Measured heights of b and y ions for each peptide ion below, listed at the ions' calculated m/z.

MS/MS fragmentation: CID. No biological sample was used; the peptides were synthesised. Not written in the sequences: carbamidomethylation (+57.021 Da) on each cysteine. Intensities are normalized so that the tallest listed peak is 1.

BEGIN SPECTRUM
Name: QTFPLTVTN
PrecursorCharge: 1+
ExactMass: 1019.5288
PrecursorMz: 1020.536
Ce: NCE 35
# m/z, Abund, label
333.177, 0.009, y3
377.182, 0.071, b3
434.225, 0.026, y4
547.309, 0.007, y5
587.319, 0.114, b5
644.361, 1.000, y6
688.366, 0.093, b6
787.435, 0.565, b7
791.430, 0.467, y7
888.483, 0.208, b8
END SPECTRUM

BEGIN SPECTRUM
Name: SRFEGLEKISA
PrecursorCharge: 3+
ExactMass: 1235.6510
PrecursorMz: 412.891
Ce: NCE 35
# m/z, Abund, label
177.087, 0.071, y2
244.140, 0.028, b2
260.629, 0.038, b4(2+)
274.158, 0.089, y5(2+)
289.140, 0.047, b5(2+)
290.171, 0.029, y3
330.700, 0.169, y6(2+)
345.682, 0.964, b6(2+)
359.211, 0.110, y7(2+)
391.209, 0.038, b3
418.266, 0.106, y4
474.251, 0.039, b8(2+)
497.266, 0.031, y9(2+)
520.251, 0.107, b4
530.793, 0.212, b9(2+)
547.309, 1.000, y5
574.309, 0.384, b10(2+)
575.317, 0.209, y10(2+)
577.273, 0.171, b5
660.393, 0.035, y6
690.357, 0.099, b6
717.414, 0.027, y7
819.400, 0.008, b7
947.495, 0.010, b8
END SPECTRUM

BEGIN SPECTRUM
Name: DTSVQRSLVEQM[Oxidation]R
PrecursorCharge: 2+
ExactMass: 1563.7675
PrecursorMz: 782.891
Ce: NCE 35
# m/z, Abund, label
304.114, 0.005, b3
322.154, 0.005, y2
344.175, 0.003, b6(2+)
387.691, 0.004, b7(2+)
396.208, 0.002, y6(2+)
403.182, 0.006, b4
444.233, 0.002, b8(2+)
450.213, 0.078, y3
517.774, 0.006, y8(2+)
531.241, 0.005, b5
558.288, 0.003, b10(2+)
579.255, 0.032, y4
581.803, 0.007, y9(2+)
622.318, 0.008, b11(2+)
631.338, 0.006, y10(2+)
674.854, 0.027, y11(2+)
678.324, 0.031, y5
687.342, 0.056, b6
695.835, 0.008, b12(2+)
725.378, 1.000, y12(2+)
774.374, 0.180, b7
791.408, 0.013, y6
878.440, 0.047, y7
887.458, 0.042, b8
986.527, 0.112, b9
1034.541, 0.004, y8
1115.569, 0.245, b10
1162.600, 0.004, y9
1243.628, 0.033, b11
1261.668, 0.001, y10
1348.700, 0.001, y11
1390.663, 0.024, b12
END SPECTRUM

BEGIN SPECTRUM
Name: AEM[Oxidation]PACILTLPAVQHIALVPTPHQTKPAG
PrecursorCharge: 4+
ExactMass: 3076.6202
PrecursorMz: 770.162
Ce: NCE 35
# m/z, Abund, label
244.129, 0.086, y3
246.801, 0.005, y7(3+)
279.152, 0.013, y8(3+)
301.169, 0.076, y6(2+)
312.835, 0.029, y9(3+)
345.186, 0.018, y10(3+)
348.122, 0.926, b3
369.698, 0.033, y7(2+)
372.224, 0.062, y4
378.208, 0.015, y11(3+)
418.225, 0.276, y8(2+)
445.175, 0.038, b4
473.272, 0.089, y5
477.277, 0.021, y14(3+)
516.212, 0.289, b5
517.275, 0.785, y10(2+)
522.963, 0.090, y15(3+)
565.649, 0.081, y16(3+)
566.809, 0.206, y11(2+)
598.672, 0.059, y17(3+)
601.330, 0.144, y6
622.351, 0.094, y18(3+)
623.351, 0.125, y12(2+)
658.870, 0.395, y13(2+)
676.243, 0.500, b6
692.397, 0.960, y20(3+)
715.412, 0.077, y14(2+)
738.389, 0.384, y7
763.774, 0.051, y22(3+)
783.941, 0.294, y15(2+)
789.327, 0.488, b7
801.469, 0.698, y23(3+)
824.913, 0.080, b15(2+)
826.440, 0.096, b23(3+)
835.442, 0.209, y8
847.970, 0.089, y16(2+)
869.126, 0.013, b24(3+)
902.411, 0.333, b8
902.808, 0.333, b25(3+)
933.023, 0.061, y18(2+)
936.490, 0.066, y9
945.507, 0.076, b26(3+)
973.516, 0.490, b18(2+)
1001.537, 0.024, b28(3+)
1002.868, 0.022, y28(3+)
1003.459, 0.206, b9
1023.050, 0.202, b19(2+)
1033.542, 1.000, y10
1116.543, 0.315, b10
1132.611, 0.155, y11
1170.626, 0.014, b22(2+)
1201.700, 0.156, y23(2+)
1213.596, 0.024, b11
1239.156, 0.004, b23(2+)
1245.695, 0.117, y12
1281.715, 0.036, y24(2+)
1284.633, 0.032, b12
1316.732, 0.121, y13
1365.760, 0.003, y26(2+)
1383.701, 0.016, b13
1429.816, 0.025, y14
1439.277, 0.004, y27(2+)
1511.760, 0.022, b14
1694.934, 0.007, y16
END SPECTRUM

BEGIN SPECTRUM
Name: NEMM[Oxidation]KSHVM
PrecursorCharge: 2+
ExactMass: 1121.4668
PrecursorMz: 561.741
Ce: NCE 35
# m/z, Abund, label
237.112, 0.025, y4(2+)
244.093, 0.091, b2
249.127, 0.258, y2
301.160, 0.046, y5(2+)
369.151, 0.002, b6(2+)
374.678, 0.057, y6(2+)
375.133, 0.057, b3
386.186, 0.020, y3
437.681, 0.315, b7(2+)
440.198, 0.133, y7(2+)
473.218, 0.494, y4
487.215, 1.000, b8(2+)
504.719, 0.126, y8(2+)
522.169, 0.071, b4
601.313, 0.072, y5
650.264, 0.020, b5
737.296, 0.004, b6
748.348, 0.114, y6
874.355, 0.178, b7
879.389, 0.172, y7
973.423, 0.015, b8
1008.431, 0.002, y8
END SPECTRUM

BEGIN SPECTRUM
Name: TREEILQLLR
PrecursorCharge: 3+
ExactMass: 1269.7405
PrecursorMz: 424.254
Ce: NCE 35
# m/z, Abund, label
129.582, 0.008, b2(2+)
175.119, 0.058, y1
194.103, 0.001, b3(2+)
201.147, 0.020, y3(2+)
258.156, 0.021, b2
258.624, 0.021, b4(2+)
265.176, 0.165, y4(2+)
288.203, 0.271, y2
315.166, 0.110, b5(2+)
321.719, 0.396, y5(2+)
371.708, 0.745, b6(2+)
378.261, 0.024, y6(2+)
387.199, 0.019, b3
401.287, 0.648, y3
435.738, 0.302, b7(2+)
442.782, 0.002, y7(2+)
492.280, 0.342, b8(2+)
507.303, 0.006, y8(2+)
516.241, 0.117, b4
529.346, 1.000, y4
548.822, 0.046, b9(2+)
585.354, 0.004, y9(2+)
629.325, 0.583, b5
642.430, 0.121, y5
742.409, 0.145, b6
755.514, 0.002, y6
870.468, 0.032, b7
983.552, 0.005, b8
END SPECTRUM

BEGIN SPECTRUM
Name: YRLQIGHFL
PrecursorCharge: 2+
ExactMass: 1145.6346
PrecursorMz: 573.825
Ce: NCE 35
# m/z, Abund, label
237.129, 0.001, y4(2+)
279.170, 0.119, y2
281.161, 0.001, b4(2+)
320.172, 0.028, b2
337.703, 0.001, b5(2+)
366.214, 0.003, b6(2+)
414.242, 0.005, y7(2+)
416.229, 0.053, y3
433.256, 0.012, b3
434.743, 0.935, b7(2+)
473.251, 0.095, y4
492.293, 0.008, y8(2+)
508.277, 1.000, b8(2+)
561.314, 0.086, b4
586.335, 0.042, y5
674.398, 0.210, b5
714.393, 0.010, y6
731.420, 0.255, b6
827.477, 0.048, y7
868.479, 0.357, b7
983.578, 0.001, y8
1015.547, 0.004, b8
END SPECTRUM

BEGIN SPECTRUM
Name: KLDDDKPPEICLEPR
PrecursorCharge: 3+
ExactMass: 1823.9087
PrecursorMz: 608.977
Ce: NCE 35
# m/z, Abund, label
175.119, 0.035, y1
179.110, 0.001, b3(2+)
201.111, 0.007, y3(2+)
242.186, 0.035, b2
272.172, 0.870, y2
294.137, 0.006, b5(2+)
337.668, 0.015, y5(2+)
357.213, 0.070, b3
358.185, 0.016, b6(2+)
394.210, 0.018, y6(2+)
401.214, 0.041, y3
406.711, 0.007, b7(2+)
455.237, 0.058, b8(2+)
472.240, 0.166, b4
507.258, 0.060, y8(2+)
514.298, 0.118, y4
555.784, 0.688, y9(2+)
576.301, 0.077, b10(2+)
587.267, 0.192, b5
619.832, 0.143, y10(2+)
656.316, 0.031, b11(2+)
674.329, 0.245, y5
677.345, 0.323, y11(2+)
712.858, 0.059, b12(2+)
715.362, 0.227, b6
734.859, 0.256, y12(2+)
777.379, 1.000, b13(2+)
787.413, 0.160, y6
792.372, 0.695, y13(2+)
812.415, 0.029, b7
825.906, 0.011, b14(2+)
848.914, 0.903, y14(2+)
909.468, 0.004, b8
916.456, 0.047, y7
1013.508, 0.129, y8
1038.510, 0.030, b9
1110.561, 0.332, y9
1151.594, 0.029, b10
1238.656, 0.006, y10
1311.625, 0.006, b11
1468.710, 0.001, y12
END SPECTRUM

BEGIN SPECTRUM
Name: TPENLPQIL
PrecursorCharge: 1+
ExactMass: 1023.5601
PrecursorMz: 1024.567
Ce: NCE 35
# m/z, Abund, label
328.150, 0.009, b3
373.245, 0.004, y3
442.193, 0.065, b4
470.297, 0.542, y4
555.277, 0.715, b5
583.381, 0.092, y5
652.330, 0.020, b6
697.424, 0.046, y6
780.389, 0.165, b7
826.467, 0.024, y7
893.473, 1.000, b8
923.520, 0.033, y8
END SPECTRUM

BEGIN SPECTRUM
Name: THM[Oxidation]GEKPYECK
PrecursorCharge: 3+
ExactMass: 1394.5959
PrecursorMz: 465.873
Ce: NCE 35
# m/z, Abund, label
147.113, 0.016, y1
154.075, 0.001, y2(2+)
218.597, 0.009, y3(2+)
222.089, 0.081, b4(2+)
239.114, 0.050, b2
300.128, 0.022, y4(2+)
307.143, 0.044, y2
348.655, 0.078, y5(2+)
350.658, 0.019, b6(2+)
386.149, 0.056, b3
399.184, 0.032, b7(2+)
412.702, 0.036, y6(2+)
436.186, 0.067, y3
443.171, 0.058, b4
477.223, 0.021, y7(2+)
505.734, 0.063, y8(2+)
545.237, 0.110, b9(2+)
572.213, 0.099, b5
579.252, 1.000, y9(2+)
599.249, 0.067, y4
625.252, 0.055, b10(2+)
696.302, 0.045, y5
700.308, 0.014, b6
797.361, 0.007, b7
824.397, 0.005, y6
953.440, 0.002, y7
1010.461, 0.003, y8
1089.467, 0.001, b9
END SPECTRUM

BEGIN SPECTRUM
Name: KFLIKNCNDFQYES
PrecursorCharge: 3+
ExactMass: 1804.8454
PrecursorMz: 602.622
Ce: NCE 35
# m/z, Abund, label
195.131, 0.008, b3(2+)
235.092, 0.045, y2
276.171, 0.040, b2
389.255, 0.042, b3
398.156, 0.084, y3
502.339, 0.074, b4
630.434, 0.024, b5
640.826, 0.043, b10(2+)
673.283, 0.020, y5
704.856, 0.441, b11(2+)
709.306, 0.028, y11(2+)
744.477, 0.028, b6
765.848, 0.017, y12(2+)
786.387, 0.517, b12(2+)
788.310, 0.043, y6
850.909, 1.000, b13(2+)
902.353, 0.010, y7
904.507, 0.010, b7
1018.550, 0.003, b8
1280.646, 0.003, b10
1408.704, 0.002, b11
END SPECTRUM

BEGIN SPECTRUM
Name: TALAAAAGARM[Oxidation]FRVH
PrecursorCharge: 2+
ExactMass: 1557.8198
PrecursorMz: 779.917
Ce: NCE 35
# m/z, Abund, label
255.145, 0.045, y2
286.176, 0.041, b3
357.213, 0.052, b4
411.246, 0.067, y3
428.250, 0.056, b5
466.748, 0.027, y7(2+)
495.259, 0.020, y8(2+)
499.287, 0.106, b6
501.263, 0.013, b11(2+)
558.315, 0.113, y4
566.296, 0.034, y10(2+)
570.325, 0.070, b7
601.814, 0.048, y11(2+)
627.346, 0.034, b8
652.848, 1.000, b13(2+)
693.875, 0.077, y13(2+)
698.383, 0.104, b9
702.382, 0.488, b14(2+)
705.350, 0.175, y5
729.393, 0.070, y14(2+)
854.484, 0.171, b10
861.451, 0.008, y6
932.488, 0.009, y7
989.510, 0.022, y8
1001.520, 0.051, b11
1060.547, 0.030, y9
1131.584, 0.027, y10
1148.588, 0.065, b12
1202.621, 0.005, y11
1273.658, 0.011, y12
1304.689, 0.008, b13
1386.742, 0.108, y13
1403.758, 0.025, b14
END SPECTRUM